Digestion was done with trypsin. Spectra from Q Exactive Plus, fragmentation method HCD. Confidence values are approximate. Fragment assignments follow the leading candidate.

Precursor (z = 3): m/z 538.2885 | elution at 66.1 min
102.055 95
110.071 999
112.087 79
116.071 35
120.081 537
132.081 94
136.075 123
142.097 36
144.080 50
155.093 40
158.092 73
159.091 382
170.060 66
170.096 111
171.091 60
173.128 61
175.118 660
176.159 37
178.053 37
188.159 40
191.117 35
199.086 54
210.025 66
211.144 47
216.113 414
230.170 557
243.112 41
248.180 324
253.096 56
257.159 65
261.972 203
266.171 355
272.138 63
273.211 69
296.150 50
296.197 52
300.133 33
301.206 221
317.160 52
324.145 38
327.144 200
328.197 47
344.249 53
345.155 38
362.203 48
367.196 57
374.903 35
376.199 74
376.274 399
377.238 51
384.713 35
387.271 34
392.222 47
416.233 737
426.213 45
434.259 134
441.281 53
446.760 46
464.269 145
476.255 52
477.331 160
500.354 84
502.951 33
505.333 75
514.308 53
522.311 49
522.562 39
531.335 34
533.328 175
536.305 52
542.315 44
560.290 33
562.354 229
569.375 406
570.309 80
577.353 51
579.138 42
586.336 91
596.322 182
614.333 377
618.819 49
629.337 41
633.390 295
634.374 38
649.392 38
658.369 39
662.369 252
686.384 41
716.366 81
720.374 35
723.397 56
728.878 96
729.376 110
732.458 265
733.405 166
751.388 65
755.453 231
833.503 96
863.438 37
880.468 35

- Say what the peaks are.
  175.118 y1
531.335 y4
266.171 y4^2
367.196 y6^2
476.255 y8^2
618.819 y11^2
377.238 b1
434.259 b2
533.328 b3
662.369 b4
733.405 b5
880.468 b6
158.092 y1-17
514.308 y4-17
629.337 y5-17
716.366 y6-17
863.438 y7-17
505.333 a3
634.374 a4
102.055 immonium E
112.087 immonium R-17
120.081 immonium F
230.170 cleaved tag

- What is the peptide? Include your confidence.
  [TMT6plex]-FGVEAFSDSIRR - near certain

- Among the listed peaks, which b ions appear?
  b1, b2, b3, b4, b5 and b6.

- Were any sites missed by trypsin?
  After R11; 1 in total.

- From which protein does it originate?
  Short-chain dehydrogenase/reductase family 9C member 7 (Sdr9c7, Q8K3P0), residues 177 to 188.